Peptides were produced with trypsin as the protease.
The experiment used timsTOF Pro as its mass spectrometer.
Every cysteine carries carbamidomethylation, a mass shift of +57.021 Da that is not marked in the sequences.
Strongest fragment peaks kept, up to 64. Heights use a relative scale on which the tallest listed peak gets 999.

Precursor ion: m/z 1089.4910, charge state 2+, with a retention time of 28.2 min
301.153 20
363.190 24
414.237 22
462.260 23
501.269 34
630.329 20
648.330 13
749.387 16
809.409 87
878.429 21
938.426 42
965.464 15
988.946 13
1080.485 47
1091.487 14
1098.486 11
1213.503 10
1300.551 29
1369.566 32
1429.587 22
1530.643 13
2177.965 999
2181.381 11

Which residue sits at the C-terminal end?
Lysine, i.e. K.

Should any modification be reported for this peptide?
No, none.

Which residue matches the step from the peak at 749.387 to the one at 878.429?
A residue mass of 129.043, that of glutamate (E), matches the observed gap of 129.042.

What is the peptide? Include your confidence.
SNVISFTESDCEPSYVESK, probability 99%

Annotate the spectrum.
b(3) (301.153), y(3) (363.190), b(4) (414.237), y(4) (462.260), b(5) (501.269), b(6)-H2O (630.329), b(7) (749.387), y(7) (809.409), b(8) (878.429), b(9) (965.464), y(17)^2 (988.946), b(10) (1080.485), y(9) (1098.486), y(10) (1213.503), y(11) (1300.551), b(12) (1369.566), y(12) (1429.587), y(13) (1530.643), p (2177.965)

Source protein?
TKL protein kinase (L914_20658, W2HVW3), residues 120 to 138; it is shared, with other genes numbering 2.

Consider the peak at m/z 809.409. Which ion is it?
What appears at m/z 809.409 is y(7), namely the last 7 residues (PSYVESK), charge 1+.

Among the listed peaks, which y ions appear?
y3, y4, y7, y9, y10, y11, y12, y13 and y17.